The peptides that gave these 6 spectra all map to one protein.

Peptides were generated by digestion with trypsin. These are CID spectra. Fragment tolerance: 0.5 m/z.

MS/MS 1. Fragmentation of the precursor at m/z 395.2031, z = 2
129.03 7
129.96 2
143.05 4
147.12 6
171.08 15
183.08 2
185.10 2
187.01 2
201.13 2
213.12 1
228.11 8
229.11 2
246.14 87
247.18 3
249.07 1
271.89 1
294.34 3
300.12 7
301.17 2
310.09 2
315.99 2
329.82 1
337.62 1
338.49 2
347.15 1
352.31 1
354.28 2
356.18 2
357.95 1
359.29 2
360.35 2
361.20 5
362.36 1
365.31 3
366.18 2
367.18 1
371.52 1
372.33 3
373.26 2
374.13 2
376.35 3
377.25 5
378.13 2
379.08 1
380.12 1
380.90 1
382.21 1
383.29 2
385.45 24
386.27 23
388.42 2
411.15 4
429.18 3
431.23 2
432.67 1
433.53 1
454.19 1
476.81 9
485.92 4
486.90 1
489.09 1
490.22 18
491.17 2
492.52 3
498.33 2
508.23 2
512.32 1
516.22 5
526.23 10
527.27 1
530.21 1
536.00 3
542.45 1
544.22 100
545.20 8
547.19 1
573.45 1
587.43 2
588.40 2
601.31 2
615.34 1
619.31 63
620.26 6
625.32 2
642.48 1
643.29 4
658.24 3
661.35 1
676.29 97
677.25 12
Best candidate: LGEEDVK
How sure: confident
Alternatives: nothing close
Peaks accounted for: {"y1-H2O": 129.03, "a2": 143.05, "y1": 147.12, "b2": 171.08, "y2-H2O": 228.11, "y2": 246.14, "b3": 300.12, "y3": 361.20, "y3 isotope": 362.36, "b4-H2O": 411.15, "b4": 429.18, "y4": 490.22, "y4 isotope": 491.17, "a5": 516.22, "b5-H2O": 526.23, "b5-H2O isotope": 527.27, "b5": 544.22, "b5 isotope": 545.20, "y5": 619.31, "y5 isotope": 620.26, "b6": 643.29, "y6-H2O": 658.24, "y6": 676.29, "y6 isotope": 677.25}

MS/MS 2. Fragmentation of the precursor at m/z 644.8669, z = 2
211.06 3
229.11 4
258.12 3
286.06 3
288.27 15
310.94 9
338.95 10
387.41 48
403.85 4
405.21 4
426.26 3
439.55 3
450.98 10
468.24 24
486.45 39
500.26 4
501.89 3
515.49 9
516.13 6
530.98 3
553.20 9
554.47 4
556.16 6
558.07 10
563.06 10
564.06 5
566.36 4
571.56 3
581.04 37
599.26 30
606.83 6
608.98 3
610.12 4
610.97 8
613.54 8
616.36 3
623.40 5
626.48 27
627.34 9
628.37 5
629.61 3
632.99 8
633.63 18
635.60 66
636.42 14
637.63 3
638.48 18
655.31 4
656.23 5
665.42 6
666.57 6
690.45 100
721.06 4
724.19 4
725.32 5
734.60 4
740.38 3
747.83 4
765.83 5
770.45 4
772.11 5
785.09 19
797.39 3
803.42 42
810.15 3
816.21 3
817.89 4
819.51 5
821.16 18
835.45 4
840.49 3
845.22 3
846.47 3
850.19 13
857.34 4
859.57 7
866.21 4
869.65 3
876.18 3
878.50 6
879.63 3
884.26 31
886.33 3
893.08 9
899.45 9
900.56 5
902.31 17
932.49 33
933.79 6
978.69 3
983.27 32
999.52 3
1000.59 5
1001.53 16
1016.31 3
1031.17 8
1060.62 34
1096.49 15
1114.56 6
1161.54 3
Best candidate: EVGAELGFVVIR
How sure: confident
Alternatives: nothing close
Peaks accounted for: {"b2-H2O": 211.06, "b2": 229.11, "a3": 258.12, "b3": 286.06, "y2": 288.27, "y3": 387.41, "b5-H2O": 468.24, "y4": 486.45, "b6": 599.26, "y5-NH3": 616.36, "y5": 633.63, "prec-H2O++": 635.60, "b7-H2O": 638.48, "b7": 656.23, "y6": 690.45, "y7 or b8": 803.42, "b9": 902.31, "y8": 932.49, "b10": 1001.53, "y10": 1060.62, "b11-H2O": 1096.49, "b11": 1114.56}

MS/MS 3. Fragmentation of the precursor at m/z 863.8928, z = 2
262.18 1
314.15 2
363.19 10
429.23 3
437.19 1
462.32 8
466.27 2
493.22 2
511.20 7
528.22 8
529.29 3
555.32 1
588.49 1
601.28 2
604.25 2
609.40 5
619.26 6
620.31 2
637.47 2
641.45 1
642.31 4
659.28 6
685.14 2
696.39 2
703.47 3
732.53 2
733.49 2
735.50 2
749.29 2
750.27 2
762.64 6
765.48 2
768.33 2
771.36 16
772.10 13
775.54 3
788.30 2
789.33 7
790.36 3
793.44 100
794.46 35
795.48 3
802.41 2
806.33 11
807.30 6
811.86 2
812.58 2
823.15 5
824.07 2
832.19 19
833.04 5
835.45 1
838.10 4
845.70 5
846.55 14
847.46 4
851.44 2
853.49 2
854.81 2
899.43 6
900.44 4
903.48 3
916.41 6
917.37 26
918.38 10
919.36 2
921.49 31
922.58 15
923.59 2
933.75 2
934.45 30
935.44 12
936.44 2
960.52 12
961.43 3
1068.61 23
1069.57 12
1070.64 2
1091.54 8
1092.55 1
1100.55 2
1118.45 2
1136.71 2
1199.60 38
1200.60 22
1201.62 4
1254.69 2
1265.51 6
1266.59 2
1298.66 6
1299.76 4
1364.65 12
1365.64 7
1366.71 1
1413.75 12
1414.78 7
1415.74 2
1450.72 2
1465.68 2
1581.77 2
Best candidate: NAQDVMM(ox)GAPSFVTDK
How sure: confident
Alternatives: nothing close
Peaks accounted for: {"y2": 262.18, "b3": 314.15, "y3": 363.19, "b4": 429.23, "y4": 462.32, "b5-NH3": 511.20, "b5": 528.22, "b5 isotope": 529.29, "y5": 609.40, "b6-NH3": 642.31, "b6": 659.28, "y6": 696.39, "y14++": 771.36, "y7-H2O": 775.54, "b7-NH3": 789.33, "b7-NH3 isotope": 790.36, "y7": 793.44, "y7 isotope": 794.46, "b7": 806.33, "b7 isotope": 807.30, "y8-H2O": 846.55, "y9-H2O": 903.48, "b9-H2O": 916.41, "b9-NH3": 917.37, "b9-NH3 isotope": 918.38, "y9": 921.49, "y9 isotope": 922.58, "b9": 934.45, "b9 isotope": 935.44, "y10": 1068.61, "y10 isotope": 1069.57, "b11": 1118.45, "y11": 1199.60, "y11 isotope": 1200.60, "b12": 1265.51, "b12 isotope": 1266.59, "y12": 1298.66, "y12 isotope": 1299.76, "b13": 1364.65, "b13 isotope": 1365.64, "y13": 1413.75, "y13 isotope": 1414.78, "b14": 1465.68}

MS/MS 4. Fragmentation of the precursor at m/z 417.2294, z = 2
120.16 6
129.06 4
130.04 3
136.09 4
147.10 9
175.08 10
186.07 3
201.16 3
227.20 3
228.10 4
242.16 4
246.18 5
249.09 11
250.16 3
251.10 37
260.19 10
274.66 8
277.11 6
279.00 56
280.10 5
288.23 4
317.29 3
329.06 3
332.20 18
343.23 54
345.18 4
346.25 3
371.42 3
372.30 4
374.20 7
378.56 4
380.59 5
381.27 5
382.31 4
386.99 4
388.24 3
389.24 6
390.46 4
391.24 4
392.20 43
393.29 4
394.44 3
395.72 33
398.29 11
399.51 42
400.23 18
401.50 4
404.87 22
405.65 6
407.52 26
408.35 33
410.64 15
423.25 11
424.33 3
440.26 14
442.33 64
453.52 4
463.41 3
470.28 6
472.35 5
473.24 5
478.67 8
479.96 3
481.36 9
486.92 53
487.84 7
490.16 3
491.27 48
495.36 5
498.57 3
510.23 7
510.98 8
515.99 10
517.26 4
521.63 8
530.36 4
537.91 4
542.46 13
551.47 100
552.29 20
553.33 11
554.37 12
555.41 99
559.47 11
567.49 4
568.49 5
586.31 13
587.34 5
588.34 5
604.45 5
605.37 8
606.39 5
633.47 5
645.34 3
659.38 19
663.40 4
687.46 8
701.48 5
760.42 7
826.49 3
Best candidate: DYLVPAR
How sure: probable
Alternatives: nothing close
Peaks accounted for: {"Y immonium": 136.09, "y1": 175.08, "y2": 246.18, "a2": 251.10, "b2": 279.00, "y3": 343.23, "b3-H2O": 374.20, "b3": 392.20, "b3 isotope": 393.29, "prec-H2O++": 408.35, "y4": 442.33, "b4-H2O": 473.24, "b4": 491.27, "y5": 555.41, "b5": 588.34, "b6": 659.38}

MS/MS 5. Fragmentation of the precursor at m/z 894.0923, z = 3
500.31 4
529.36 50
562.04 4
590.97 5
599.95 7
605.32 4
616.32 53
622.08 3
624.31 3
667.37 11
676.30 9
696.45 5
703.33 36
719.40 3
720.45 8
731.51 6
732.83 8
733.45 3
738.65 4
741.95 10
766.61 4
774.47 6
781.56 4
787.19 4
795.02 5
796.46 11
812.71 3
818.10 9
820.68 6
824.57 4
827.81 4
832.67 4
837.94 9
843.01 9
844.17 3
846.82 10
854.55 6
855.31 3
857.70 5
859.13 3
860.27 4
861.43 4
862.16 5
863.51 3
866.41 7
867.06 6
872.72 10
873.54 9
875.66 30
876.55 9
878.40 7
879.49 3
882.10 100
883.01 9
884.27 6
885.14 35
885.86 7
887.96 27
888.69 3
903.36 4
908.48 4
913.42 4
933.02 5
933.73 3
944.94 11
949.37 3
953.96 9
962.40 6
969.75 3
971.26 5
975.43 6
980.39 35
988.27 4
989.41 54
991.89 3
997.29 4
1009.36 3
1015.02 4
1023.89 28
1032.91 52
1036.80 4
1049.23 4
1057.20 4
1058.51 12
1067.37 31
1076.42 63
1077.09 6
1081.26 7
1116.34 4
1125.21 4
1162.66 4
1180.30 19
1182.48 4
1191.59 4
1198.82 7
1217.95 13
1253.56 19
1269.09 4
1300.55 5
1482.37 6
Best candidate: SSM(ox)LDHGFM(ox)EITTPILTASSPEGAR
How sure: confident
Alternatives: nothing close
Peaks accounted for: {"y5": 529.36, "y12++": 599.95, "y6": 616.32, "y7": 703.33, "b13++": 741.95, "y8": 774.47, "b15-H2O++": 837.94, "b15++": 846.82, "y9": 875.66, "y9 isotope": 876.55, "b17-H2O++": 944.94, "b17++": 953.96, "b18++": 989.41, "b19++": 1032.91, "b20++": 1076.42, "y22++": 1180.30, "y12": 1198.82, "b23++": 1217.95, "y23++ or b24++": 1253.56}

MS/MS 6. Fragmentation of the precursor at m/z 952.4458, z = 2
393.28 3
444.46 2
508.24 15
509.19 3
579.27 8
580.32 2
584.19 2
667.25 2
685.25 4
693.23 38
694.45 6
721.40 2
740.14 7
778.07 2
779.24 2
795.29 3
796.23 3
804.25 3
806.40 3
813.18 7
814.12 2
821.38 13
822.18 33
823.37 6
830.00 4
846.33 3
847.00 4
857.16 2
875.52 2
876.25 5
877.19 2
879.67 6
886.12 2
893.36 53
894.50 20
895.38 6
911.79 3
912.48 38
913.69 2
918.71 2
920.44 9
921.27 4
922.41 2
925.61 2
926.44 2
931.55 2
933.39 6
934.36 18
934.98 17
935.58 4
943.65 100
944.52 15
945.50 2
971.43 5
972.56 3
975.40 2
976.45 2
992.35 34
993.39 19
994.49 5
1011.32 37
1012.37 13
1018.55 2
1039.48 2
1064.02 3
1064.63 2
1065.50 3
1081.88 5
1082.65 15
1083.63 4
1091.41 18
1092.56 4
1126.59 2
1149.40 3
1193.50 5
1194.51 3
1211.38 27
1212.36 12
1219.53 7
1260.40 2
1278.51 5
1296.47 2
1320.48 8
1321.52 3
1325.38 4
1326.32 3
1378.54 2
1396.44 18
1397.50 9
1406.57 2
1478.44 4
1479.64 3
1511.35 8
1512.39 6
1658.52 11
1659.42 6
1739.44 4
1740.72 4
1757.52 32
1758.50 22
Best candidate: DFYGTTQVVAENADM(ox)VK
How sure: confident
Alternatives: nothing close
Peaks accounted for: {"y3": 393.28, "y4": 508.24, "y4 isotope": 509.19, "y5": 579.27, "y5 isotope": 580.32, "b5": 584.19, "b6-H2O": 667.25, "b6": 685.25, "y6": 693.23, "b7-H2O": 795.29, "y7-H2O": 804.25, "b7": 813.18, "b7 isotope": 814.12, "y15++": 821.38, "y7": 822.18, "y7 isotope": 823.37, "y8-NH3": 876.25, "y8-NH3 isotope": 877.19, "y8": 893.36, "y8 isotope": 894.50, "b8": 912.48, "prec-H2O++": 943.65, "y9-NH3": 975.40, "y9": 992.35, "b9": 1011.32, "b9 isotope": 1012.37, "b10-NH3": 1065.50, "b10": 1082.65, "b10 isotope": 1083.63, "y10": 1091.41, "y10 isotope": 1092.56, "b11-H2O": 1193.50, "b11": 1211.38, "b11 isotope": 1212.36, "y11": 1219.53, "y12": 1320.48, "y12 isotope": 1321.52, "b12": 1325.38, "b12 isotope": 1326.32, "b13-H2O": 1378.54, "b13": 1396.44, "b13 isotope": 1397.50, "b14": 1511.35, "b14 isotope": 1512.39, "b15": 1658.52, "b15 isotope": 1659.42, "b16-NH3": 1740.72, "b16": 1757.52, "b16 isotope": 1758.50}

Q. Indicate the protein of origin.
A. Aspartate--tRNA ligase (aspS, A0A1M6BWM7, Butyrivibrio fibrisolvens).

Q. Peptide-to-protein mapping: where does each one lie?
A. EVGAELGFVVIR (31-42), DFYGTTQVVAENADMVK (43-59), SSMLDHGFMEITTPILTASSPEGAR (153-177), DYLVPAR (178-184), LGEEDVK (507-513), NAQDVMMGAPSFVTDK (561-576).

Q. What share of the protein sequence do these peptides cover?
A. 84/591 residues (14%).